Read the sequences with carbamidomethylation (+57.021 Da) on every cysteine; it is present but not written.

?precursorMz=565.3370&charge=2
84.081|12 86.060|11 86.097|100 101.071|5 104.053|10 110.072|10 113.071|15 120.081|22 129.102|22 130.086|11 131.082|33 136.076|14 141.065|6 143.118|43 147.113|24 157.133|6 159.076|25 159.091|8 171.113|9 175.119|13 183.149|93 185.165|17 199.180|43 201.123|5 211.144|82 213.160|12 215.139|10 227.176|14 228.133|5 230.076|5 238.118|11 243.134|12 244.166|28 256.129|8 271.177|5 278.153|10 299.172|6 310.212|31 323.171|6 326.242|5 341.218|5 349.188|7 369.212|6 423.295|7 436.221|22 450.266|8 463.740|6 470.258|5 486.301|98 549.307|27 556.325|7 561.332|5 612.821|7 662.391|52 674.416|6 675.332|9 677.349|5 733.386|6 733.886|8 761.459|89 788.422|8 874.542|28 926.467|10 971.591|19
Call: GTPLVILSAMK (99%)
Intensity explained: 76%
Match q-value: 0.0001
From protein: Pyruvate carboxylase (PSYICH_LOCUS11609, A0A9P0CYZ9)
Residues: 1140-1150
Organism: Psylliodes chrysocephalus
Measured neutral mass: 1128.659 Da
Residues the ladder does not order: G1-T2
Peaks accounted for: 84.08: immonium K-NH3, 86.10: immonium L/I, 104.05: immonium M, 129.10: y1-H2O, 130.09: y1-NH3, 131.08: a2, 141.07: b2-H2O, 147.11: y1, 159.08: b2, 183.15: PL-CO internal, 185.17: LV-CO internal, 199.18: IL-CO internal, 201.12: LS internal, 211.14: PL internal, 213.16: LV internal, 227.18: IL internal, 228.13: a3, 238.12: b3-H2O, 256.13: b3, 278.15: y2, 310.21: PLV internal, 326.24: LVI internal, 341.22: a4, 349.19: y3, 369.21: b4, 423.30: PLVI internal, 436.22: y4, 450.27: b5-H2O, 486.30: y9 2+, 549.31: y5, 556.33: p-H2O 2+, 662.39: y6, 761.46: y7, 874.54: y8, 971.59: y9

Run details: Sampled organism(s): Psylliodes chrysocephalus. Recorded for this sample: material: whole body, adult females (pool of 4). Enzymatic digestion was performed using trypsin. The spectra come from Q Exactive, and fragmentation was by HCD.